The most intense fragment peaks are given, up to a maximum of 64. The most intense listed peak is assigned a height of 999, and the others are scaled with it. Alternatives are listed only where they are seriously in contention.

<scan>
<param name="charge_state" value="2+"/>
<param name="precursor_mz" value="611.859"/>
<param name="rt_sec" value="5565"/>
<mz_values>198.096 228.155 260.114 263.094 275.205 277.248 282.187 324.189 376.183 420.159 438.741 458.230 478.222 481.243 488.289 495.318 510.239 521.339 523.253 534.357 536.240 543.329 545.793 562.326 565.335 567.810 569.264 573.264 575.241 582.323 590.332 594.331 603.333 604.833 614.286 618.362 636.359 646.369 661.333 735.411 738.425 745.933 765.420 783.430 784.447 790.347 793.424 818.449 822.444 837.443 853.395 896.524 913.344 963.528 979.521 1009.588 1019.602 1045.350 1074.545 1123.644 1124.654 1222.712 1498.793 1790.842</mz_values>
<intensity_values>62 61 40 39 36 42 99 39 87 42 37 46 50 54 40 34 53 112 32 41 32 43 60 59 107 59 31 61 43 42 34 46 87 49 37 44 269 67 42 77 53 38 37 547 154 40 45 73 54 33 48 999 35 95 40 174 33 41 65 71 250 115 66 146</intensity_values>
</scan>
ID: VNILFDFVKK
How sure: 99%
Modifications: none; Molecular formula: C60H95N13O14; Intensity explained: 48%; Bond coverage: 7 of 9; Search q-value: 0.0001; Taxon: Homo sapiens; Order not shown by the fragments: F7-V8
Annotation:
275.21 → y2
376.18 → internal LFD
521.34 → y4
523.25 → internal LFDF
562.33 → y9^2
603.33 → p-NH3^2
618.36 → y5-H2O
636.36 → y5
765.42 → y6-H2O
783.43 → y6
896.52 → y7
1009.59 → y8
1123.64 → y9
1222.71 → p

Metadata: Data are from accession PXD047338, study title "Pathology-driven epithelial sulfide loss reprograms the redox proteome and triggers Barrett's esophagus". Species sampled: Homo sapiens. The sample: material: esophageal biopsy. The proteins had been digested by trypsin. For these measurements the instrument was timsTOF Pro 2.